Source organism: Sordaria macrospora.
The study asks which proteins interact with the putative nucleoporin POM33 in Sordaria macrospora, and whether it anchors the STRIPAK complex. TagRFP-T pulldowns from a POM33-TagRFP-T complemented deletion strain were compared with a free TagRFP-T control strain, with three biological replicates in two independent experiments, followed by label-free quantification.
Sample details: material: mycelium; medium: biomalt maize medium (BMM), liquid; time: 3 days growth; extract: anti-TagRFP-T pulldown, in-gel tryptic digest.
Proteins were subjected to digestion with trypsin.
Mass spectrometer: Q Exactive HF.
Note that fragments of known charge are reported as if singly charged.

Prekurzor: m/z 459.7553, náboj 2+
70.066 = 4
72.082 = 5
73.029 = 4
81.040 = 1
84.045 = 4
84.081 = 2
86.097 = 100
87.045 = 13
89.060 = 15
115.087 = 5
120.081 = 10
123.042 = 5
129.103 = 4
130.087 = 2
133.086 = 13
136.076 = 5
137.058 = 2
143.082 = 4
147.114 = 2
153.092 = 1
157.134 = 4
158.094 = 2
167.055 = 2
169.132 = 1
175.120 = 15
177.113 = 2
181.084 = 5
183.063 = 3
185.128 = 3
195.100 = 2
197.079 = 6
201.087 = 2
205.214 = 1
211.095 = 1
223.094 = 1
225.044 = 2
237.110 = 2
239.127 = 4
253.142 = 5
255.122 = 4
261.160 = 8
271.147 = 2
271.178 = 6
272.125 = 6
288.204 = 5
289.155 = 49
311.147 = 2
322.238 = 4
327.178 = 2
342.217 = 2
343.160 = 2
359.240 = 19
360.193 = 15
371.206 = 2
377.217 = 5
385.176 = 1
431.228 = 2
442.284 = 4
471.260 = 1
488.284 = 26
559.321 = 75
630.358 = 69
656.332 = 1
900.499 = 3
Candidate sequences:
  [+27.9949]-FLAAEALR, 0.85
Modified residues: formylation on the N-terminus
Formula: C42H67N11O12
Error: -1.1 ppm
Intensity explained: 75%
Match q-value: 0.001
Peak assignments:
immonium L/I 86.097
y5 559.321
y6 630.358
b2 289.155
y4 488.284
y3 359.240
b3 360.193
y1 175.120
immonium F 120.081
a2 261.160
y2-NH3 271.178
AAE internal 272.125
y2 288.204
AA-CO internal 115.087
immonium E-H2O 84.045
AA internal 143.082
LA-CO internal 157.134
LA internal 185.128
AE internal 201.087
y1-NH3 158.094
y3-NH3 342.217
b2-H2O 271.147
b4 431.228
AAEA internal 343.160
y4-NH3 471.260